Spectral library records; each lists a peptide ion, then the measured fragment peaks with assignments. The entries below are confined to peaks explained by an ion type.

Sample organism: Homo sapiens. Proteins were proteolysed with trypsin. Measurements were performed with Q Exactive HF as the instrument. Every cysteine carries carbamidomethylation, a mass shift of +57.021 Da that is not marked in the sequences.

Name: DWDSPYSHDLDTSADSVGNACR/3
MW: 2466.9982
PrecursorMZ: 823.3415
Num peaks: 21
159.091 171 W immonium
175.118 250 y1
274.119 540 a2
284.103 146 b2-H2O
302.113 283 b2
335.151 56 y2
406.187 46 y3
417.137 186 b3
504.172 93 b4
520.226 111 y4
577.250 999 y5
600.241 110 internal PYSHD
676.323 275 y6
745.351 124 y7-H2O
763.352 491 y7
878.377 406 y8
949.410 234 y9
1036.437 130 y10
1137.495 112 y11
1216.496 61 b10
1331.505 151 b11
Confidence: near certain

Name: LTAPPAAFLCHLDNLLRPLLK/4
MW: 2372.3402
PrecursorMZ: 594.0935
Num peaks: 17
147.112 484 y1
169.097 367 internal AP
187.144 489 y3++
197.128 999 b2-H2O
215.138 254 b2
240.134 128 internal PAA
260.196 88 y2
266.148 55 internal APP
268.166 95 b3-H2O
470.334 126 y4
626.438 94 y5
739.507 87 y6
966.641 290 y8
996.066 97 y17++
1081.665 353 y9
1194.745 269 y10
1491.848 83 y12
Confidence: near certain

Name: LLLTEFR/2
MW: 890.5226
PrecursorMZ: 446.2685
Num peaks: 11
158.092 107 y1-NH3
175.119 287 y1
199.180 820 a2
227.175 266 b2
305.160 90 y2-NH3
322.186 557 y2
451.226 100 y3
552.278 399 y4
647.356 50 y5-H2O
665.360 999 y5
778.446 279 y6
Confidence: near certain